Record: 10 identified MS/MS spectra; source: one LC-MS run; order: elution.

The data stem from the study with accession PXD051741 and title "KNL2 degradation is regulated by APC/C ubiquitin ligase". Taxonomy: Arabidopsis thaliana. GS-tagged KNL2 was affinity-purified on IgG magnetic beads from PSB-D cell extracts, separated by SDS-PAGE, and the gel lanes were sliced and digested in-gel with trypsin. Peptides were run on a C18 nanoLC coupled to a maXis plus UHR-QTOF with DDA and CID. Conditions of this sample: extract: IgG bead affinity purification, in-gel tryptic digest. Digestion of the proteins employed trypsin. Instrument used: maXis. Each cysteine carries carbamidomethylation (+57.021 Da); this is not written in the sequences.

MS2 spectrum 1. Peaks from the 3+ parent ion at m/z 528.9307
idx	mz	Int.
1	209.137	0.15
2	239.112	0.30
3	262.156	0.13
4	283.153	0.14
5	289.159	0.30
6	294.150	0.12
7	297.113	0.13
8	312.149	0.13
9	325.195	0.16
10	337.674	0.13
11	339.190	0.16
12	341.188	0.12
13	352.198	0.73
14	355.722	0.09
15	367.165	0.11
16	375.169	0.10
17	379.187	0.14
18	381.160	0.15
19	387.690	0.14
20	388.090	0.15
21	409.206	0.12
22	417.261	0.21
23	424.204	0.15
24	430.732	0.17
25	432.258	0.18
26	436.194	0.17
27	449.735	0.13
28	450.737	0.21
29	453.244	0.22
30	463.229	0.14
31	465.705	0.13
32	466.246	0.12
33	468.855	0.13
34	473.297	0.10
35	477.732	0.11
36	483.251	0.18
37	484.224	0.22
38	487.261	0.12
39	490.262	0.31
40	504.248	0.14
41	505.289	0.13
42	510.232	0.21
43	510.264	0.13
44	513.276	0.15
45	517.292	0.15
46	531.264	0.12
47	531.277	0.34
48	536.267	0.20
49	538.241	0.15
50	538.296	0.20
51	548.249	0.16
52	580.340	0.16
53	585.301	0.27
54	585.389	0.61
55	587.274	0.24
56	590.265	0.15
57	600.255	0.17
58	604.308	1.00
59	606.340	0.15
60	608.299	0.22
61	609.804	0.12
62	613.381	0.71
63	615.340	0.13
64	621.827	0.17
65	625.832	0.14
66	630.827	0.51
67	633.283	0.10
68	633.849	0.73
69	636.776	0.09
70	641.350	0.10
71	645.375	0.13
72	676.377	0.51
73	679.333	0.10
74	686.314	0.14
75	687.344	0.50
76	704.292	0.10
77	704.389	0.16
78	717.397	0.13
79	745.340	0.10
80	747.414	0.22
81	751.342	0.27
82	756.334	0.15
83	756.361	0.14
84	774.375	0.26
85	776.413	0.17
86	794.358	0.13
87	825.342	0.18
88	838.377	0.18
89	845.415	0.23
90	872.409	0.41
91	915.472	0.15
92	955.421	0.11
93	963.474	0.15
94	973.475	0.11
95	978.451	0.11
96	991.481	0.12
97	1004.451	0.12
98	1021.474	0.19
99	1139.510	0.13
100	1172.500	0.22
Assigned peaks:
239.112	b2
352.198	b3
367.165	y6-H2O^2
490.262	y4
510.232	y10-H2O^2
587.274	y5-NH3
604.308	y5
608.299	y12-H2O^2
676.377	b7
687.344	y6-CH4SO
747.414	b8
751.342	y6
774.375	y7-CH4SO
838.377	y7
845.415	y8-CH4SO
963.474	b10-H2O
973.475	y10-CH4SO
Proposed peptide: THIPVGAASM[+15.9949]NDISR - 99%
Modifications: oxidation on M10
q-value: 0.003
Precursor neutral mass: 1583.770 Da

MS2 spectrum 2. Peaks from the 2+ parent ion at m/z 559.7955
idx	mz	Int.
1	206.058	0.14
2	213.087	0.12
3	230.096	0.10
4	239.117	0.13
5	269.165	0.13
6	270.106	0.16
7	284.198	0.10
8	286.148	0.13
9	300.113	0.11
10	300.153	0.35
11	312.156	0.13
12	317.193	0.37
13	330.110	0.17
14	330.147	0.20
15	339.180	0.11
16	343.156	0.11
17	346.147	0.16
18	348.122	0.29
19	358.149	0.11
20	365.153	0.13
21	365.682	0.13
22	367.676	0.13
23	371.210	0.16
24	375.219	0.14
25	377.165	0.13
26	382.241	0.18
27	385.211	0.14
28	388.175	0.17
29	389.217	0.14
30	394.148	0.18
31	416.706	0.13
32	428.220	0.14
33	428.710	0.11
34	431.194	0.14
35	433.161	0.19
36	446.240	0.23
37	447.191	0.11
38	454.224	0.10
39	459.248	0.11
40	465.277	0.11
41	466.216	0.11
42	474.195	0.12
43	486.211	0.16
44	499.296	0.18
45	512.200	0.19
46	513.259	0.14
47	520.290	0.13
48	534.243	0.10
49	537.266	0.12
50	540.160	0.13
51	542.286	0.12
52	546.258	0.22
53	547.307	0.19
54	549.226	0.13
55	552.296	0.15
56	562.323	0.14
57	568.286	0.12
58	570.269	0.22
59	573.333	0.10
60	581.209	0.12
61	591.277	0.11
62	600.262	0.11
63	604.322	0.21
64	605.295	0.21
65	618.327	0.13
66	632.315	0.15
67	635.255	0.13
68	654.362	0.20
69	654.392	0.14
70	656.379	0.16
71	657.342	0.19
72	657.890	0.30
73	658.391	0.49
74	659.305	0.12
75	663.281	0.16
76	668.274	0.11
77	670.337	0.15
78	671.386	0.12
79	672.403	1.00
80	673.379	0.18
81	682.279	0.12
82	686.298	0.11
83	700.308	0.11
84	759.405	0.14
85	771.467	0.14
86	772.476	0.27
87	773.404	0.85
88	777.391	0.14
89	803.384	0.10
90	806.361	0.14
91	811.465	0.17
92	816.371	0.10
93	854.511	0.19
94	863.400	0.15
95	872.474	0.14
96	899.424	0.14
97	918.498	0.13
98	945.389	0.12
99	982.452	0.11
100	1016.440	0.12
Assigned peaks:
317.193	y3
330.110	b3-H2O
348.122	b3
446.240	y4
447.191	b4
654.392	y6-H2O
672.403	y6
771.467	y7
854.511	y8-CH4SO
Proposed peptide: AEM[+15.9949]VILEAAR - 99%
Modifications: oxidation on M3
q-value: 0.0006
Protein: Coatomer subunit gamma (At4g34450, Q0WW26)
Taxon: Arabidopsis thaliana
Precursor neutral mass: 1117.576 Da

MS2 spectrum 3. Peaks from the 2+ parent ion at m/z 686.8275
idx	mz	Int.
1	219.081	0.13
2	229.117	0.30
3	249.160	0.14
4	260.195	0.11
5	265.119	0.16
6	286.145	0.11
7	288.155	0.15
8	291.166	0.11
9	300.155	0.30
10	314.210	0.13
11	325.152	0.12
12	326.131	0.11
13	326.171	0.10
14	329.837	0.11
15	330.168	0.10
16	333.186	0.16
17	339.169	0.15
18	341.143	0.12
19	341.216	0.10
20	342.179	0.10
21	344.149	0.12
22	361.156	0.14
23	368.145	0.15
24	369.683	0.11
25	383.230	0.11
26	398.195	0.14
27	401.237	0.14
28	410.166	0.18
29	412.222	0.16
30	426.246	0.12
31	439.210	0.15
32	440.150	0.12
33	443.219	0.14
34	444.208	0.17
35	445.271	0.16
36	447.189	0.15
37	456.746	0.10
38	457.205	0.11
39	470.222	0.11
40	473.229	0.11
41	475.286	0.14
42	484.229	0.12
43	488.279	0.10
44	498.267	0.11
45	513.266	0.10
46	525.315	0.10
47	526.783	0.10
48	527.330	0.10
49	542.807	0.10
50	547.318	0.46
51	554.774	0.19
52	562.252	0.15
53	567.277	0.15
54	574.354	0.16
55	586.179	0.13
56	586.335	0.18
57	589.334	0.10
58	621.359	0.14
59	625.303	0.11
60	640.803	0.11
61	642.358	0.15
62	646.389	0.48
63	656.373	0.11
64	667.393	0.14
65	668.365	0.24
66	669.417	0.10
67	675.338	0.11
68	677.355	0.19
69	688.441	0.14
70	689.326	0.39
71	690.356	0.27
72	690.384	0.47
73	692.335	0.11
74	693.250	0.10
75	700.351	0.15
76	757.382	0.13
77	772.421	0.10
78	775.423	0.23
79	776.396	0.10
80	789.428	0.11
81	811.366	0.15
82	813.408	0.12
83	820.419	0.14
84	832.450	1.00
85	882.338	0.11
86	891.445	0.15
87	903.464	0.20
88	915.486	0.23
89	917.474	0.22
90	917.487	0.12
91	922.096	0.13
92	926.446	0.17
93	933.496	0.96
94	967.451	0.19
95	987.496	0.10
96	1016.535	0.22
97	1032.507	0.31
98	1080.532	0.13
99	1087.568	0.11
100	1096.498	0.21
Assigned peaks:
249.160	a2
291.166	y3
475.286	y5
484.229	y9^2
574.354	y6
820.419	y8
967.451	y9
1032.507	y10-CH4SO
1096.498	y10
Proposed peptide: IYEM[+15.9949]MDVALSGK - 85%
Modifications: oxidation on M4
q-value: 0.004
Precursor neutral mass: 1371.640 Da

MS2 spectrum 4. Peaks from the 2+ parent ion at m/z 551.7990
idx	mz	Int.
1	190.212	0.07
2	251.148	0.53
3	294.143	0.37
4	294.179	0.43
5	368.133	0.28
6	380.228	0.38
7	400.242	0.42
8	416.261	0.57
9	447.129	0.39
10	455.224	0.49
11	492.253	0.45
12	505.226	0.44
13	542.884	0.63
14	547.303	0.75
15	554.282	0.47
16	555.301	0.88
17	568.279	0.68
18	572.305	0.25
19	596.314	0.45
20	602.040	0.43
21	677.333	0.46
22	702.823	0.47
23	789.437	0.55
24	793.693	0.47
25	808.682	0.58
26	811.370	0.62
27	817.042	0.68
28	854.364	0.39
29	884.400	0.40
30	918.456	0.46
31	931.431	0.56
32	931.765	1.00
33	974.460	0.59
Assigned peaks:
416.261	y3
547.303	y4
789.437	y6
918.456	y7
Proposed peptide: ALEIEMLQR - 90%
Modifications: none
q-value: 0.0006
Precursor neutral mass: 1101.583 Da

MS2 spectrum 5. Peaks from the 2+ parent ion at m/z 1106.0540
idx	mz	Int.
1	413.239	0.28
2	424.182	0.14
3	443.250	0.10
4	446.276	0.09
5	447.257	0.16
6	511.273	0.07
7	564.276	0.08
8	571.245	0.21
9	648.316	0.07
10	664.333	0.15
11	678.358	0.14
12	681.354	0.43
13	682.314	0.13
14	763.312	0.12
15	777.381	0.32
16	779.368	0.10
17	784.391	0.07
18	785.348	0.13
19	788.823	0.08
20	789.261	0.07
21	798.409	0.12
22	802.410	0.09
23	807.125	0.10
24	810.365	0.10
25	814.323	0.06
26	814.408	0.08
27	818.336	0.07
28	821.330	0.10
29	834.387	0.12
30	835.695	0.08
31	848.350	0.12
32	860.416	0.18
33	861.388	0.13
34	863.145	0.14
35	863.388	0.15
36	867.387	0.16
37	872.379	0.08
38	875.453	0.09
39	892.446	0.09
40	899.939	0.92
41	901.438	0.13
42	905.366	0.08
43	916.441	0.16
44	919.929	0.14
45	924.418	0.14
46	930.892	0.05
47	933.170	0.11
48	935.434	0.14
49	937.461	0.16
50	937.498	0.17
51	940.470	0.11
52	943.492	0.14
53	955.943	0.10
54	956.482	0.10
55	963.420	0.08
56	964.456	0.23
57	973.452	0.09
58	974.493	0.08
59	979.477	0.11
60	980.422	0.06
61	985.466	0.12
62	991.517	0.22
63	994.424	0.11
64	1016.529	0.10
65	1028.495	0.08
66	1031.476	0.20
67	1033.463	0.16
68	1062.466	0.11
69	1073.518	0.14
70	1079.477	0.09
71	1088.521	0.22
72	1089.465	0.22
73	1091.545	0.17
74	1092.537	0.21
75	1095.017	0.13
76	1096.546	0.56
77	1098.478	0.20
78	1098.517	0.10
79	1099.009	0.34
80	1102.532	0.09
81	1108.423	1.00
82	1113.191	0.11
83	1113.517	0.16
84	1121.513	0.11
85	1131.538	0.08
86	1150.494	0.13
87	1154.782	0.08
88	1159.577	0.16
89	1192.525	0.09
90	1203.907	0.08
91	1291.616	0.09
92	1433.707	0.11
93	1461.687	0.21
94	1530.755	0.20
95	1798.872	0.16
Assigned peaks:
413.239	b4
446.276	y4
664.333	b7-NH3
681.354	b7
777.381	y7
892.446	b9
899.939	y17^2
935.434	y9
955.943	y18-NH3^2
964.456	y18^2
974.493	b10-NH3
991.517	b10
1121.513	y10
1433.707	y13
1530.755	y14
1798.872	y17
Proposed peptide: LAVEPGNPNVVWSASEDGTLR - 99%
Modifications: none
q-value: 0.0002
Precursor neutral mass: 2210.093 Da

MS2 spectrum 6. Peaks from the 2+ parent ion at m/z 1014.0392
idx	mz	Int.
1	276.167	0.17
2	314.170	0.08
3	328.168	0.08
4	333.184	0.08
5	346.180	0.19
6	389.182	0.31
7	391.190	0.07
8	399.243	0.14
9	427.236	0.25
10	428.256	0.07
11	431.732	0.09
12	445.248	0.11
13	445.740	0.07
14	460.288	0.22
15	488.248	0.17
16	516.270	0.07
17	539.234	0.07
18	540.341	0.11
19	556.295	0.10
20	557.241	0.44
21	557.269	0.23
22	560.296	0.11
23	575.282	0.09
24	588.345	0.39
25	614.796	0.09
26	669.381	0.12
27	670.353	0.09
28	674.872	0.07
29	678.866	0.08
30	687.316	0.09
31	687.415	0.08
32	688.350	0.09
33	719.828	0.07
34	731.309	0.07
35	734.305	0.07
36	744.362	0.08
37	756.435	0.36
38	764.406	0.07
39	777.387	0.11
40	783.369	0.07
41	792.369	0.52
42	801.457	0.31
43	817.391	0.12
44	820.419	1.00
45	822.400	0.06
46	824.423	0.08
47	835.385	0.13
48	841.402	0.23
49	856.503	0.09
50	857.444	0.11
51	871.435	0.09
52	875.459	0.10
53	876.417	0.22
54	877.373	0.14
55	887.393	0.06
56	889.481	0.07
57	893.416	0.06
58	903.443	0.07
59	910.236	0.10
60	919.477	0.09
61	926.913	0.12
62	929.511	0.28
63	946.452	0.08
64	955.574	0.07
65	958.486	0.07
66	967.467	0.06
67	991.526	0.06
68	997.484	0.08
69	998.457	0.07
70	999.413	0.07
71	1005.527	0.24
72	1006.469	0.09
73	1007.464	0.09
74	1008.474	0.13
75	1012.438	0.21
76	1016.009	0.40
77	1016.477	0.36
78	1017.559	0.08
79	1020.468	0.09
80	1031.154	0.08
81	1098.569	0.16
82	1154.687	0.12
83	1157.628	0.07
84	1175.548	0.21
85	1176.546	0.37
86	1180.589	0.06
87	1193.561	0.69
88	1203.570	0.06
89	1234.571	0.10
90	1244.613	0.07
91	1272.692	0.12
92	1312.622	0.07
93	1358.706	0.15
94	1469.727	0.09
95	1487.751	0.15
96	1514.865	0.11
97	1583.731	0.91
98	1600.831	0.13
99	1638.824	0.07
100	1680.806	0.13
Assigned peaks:
276.167	y2
314.170	b3
460.288	y4
540.341	b5
588.345	y5
669.381	b6
687.415	y6
744.362	y13^2
801.457	y7
857.444	y15^2
871.435	b8
929.511	y8
967.467	b9-H2O
1005.527	precursor-NH3^2
1098.569	b10
1358.706	y12
1469.727	y13-H2O
1487.751	y13
1600.831	y14
1638.824	b15
Proposed peptide: LAEILESDNLQNVQALTR - 99%
Modifications: none
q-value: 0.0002
Precursor neutral mass: 2026.064 Da
Another precursor seems to contribute: LMTVPSDSTTGSSGNWLFK [z=2] - b3 346.180, b4 445.248, y6 764.406, y15 1583.731

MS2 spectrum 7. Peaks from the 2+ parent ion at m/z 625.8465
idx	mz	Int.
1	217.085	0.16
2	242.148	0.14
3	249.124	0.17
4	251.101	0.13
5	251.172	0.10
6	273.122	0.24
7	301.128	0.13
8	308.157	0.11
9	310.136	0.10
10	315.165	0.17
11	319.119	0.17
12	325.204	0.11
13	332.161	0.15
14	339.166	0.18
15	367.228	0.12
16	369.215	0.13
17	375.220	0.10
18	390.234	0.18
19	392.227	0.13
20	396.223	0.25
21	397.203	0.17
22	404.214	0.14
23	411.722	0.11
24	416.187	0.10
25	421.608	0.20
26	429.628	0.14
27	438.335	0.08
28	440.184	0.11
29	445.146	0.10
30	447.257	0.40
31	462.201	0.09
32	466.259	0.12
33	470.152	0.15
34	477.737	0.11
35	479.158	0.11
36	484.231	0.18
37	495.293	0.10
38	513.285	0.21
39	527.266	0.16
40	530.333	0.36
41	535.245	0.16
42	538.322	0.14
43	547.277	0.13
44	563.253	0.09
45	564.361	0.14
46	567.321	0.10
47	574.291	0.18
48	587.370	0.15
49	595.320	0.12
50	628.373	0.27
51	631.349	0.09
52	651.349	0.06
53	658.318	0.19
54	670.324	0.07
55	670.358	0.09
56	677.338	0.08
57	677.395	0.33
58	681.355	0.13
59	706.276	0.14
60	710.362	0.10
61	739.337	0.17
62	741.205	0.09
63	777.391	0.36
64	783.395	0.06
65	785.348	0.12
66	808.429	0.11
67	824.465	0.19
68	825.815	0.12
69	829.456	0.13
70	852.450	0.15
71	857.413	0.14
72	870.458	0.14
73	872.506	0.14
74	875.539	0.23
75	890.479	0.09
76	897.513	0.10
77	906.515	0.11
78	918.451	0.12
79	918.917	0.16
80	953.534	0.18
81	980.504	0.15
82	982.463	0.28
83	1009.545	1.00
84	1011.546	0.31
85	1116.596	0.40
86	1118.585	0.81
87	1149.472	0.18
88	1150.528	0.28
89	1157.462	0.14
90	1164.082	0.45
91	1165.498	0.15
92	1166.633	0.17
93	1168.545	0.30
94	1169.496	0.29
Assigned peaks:
242.148	b2
339.166	b4-NH3
530.333	y4
574.291	b6
677.395	y5
824.465	y6
1009.545	y9
Proposed peptide: LQGGAFFEILR - 90%
Modifications: none
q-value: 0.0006
Precursor neutral mass: 1249.678 Da

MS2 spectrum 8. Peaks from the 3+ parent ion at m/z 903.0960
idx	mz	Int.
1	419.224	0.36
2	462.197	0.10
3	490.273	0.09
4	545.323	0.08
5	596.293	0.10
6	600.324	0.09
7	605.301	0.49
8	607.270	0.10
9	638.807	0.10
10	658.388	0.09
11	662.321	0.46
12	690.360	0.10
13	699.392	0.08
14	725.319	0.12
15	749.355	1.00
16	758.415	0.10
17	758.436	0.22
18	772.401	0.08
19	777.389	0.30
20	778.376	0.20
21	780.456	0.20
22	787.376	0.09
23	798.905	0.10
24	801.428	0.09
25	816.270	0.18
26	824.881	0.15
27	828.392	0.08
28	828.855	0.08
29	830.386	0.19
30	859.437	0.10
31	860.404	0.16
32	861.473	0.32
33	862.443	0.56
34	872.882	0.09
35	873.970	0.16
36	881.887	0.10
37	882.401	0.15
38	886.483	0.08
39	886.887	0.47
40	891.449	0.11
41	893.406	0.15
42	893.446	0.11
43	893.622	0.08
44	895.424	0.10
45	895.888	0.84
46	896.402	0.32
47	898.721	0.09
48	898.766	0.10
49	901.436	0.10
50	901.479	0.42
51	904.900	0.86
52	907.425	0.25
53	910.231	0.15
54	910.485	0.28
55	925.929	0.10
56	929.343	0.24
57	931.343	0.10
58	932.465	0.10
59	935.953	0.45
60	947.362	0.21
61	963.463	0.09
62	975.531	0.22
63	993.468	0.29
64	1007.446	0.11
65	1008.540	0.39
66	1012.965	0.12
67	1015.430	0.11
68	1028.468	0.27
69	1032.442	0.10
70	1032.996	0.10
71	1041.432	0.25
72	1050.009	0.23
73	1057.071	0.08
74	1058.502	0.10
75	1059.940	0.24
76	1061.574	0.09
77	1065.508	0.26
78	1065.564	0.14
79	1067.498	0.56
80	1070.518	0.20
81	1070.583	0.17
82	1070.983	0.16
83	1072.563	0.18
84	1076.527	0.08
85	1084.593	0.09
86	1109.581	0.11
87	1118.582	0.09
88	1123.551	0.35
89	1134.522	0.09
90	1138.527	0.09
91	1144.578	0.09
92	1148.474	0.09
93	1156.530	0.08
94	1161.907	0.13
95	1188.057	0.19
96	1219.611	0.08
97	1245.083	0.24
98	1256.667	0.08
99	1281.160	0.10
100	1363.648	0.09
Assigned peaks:
462.197	b4
935.953	y16^2
993.468	y17^2
1050.009	y18^2
1067.498	y9
1070.983	b19-NH3^2
1123.551	y19^2
1188.057	y20^2
1245.083	y21^2
Proposed peptide: AFNEFLDPLAHTHFTTEGEVEFR - 90%
Modifications: none
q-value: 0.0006
Precursor neutral mass: 2706.266 Da

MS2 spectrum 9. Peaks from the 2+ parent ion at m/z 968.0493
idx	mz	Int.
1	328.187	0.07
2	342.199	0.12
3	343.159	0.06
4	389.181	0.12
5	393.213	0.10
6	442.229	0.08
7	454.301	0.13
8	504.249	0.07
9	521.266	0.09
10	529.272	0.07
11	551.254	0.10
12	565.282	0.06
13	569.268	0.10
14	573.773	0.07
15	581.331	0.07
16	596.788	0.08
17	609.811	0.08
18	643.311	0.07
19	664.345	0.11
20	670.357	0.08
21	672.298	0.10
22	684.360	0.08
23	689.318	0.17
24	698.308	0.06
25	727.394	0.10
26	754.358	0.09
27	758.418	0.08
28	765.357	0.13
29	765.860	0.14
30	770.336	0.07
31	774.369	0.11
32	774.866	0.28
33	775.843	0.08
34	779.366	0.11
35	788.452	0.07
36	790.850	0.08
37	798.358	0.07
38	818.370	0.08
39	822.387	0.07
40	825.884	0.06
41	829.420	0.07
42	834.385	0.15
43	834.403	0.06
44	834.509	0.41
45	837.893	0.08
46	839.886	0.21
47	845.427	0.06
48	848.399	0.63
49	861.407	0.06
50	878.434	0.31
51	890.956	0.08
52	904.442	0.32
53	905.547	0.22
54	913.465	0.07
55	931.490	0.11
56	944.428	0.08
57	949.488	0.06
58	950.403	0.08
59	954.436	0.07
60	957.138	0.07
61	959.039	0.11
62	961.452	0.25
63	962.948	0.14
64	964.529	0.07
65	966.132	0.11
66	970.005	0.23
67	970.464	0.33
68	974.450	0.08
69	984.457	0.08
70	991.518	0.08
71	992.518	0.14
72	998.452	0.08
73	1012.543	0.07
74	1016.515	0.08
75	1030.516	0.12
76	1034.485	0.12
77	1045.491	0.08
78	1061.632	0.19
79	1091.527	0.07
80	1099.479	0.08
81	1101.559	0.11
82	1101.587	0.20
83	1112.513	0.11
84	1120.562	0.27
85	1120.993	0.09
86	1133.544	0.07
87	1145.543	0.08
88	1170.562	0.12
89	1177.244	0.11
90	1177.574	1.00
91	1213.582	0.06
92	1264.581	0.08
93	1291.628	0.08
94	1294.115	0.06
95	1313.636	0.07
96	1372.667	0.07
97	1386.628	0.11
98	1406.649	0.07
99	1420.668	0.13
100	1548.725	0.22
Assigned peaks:
342.199	b3
454.301	y4
581.331	b6-H2O
727.394	b7
788.452	y16-H2O^2
834.509	y8
905.547	y9
913.465	b9-H2O
931.490	b9
959.039	precursor-H2O^2
1012.543	b10-H2O
1061.632	y11
1101.587	b11
Proposed peptide: VELVGTQFGVAPPSVPLPK - 90%
Modifications: none
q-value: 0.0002
Precursor neutral mass: 1934.084 Da

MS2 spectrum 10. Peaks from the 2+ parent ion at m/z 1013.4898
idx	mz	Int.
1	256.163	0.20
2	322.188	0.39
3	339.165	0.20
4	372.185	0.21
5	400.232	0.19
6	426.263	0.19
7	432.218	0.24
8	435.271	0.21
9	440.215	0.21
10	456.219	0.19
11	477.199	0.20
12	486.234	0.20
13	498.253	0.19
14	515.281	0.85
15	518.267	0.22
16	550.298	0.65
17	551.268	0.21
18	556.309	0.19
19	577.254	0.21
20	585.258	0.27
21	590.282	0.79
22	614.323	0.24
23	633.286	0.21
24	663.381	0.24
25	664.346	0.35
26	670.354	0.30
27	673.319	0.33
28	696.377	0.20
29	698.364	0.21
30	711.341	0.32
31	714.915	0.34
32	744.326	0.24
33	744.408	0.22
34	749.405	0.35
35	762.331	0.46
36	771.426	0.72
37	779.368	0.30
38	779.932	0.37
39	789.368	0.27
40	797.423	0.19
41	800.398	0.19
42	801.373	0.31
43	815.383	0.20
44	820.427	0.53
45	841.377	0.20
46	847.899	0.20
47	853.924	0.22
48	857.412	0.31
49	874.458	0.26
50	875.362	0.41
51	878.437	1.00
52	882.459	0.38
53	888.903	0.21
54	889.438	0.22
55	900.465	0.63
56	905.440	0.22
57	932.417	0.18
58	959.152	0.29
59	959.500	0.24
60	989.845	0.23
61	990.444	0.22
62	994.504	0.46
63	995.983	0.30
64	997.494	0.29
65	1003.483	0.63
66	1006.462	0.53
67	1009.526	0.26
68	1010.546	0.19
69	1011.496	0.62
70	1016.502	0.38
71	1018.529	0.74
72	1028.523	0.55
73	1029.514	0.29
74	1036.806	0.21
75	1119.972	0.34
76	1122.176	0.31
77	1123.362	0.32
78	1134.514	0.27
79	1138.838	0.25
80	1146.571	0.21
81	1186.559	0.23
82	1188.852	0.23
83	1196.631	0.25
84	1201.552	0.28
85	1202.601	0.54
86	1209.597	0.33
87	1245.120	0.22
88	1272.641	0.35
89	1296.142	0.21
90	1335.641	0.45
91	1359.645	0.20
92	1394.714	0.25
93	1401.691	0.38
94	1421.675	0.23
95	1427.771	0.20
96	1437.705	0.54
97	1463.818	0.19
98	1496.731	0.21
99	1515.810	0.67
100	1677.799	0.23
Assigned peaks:
322.188	y2
435.271	y3
477.199	b4
550.298	y4
590.282	b5
663.381	y5
673.319	b6-H2O
801.373	b7-H2O
1335.641	y11
Proposed peptide: AFEELTQDVDQSIDLFR - 90%
Modifications: none
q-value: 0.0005
Precursor neutral mass: 2024.965 Da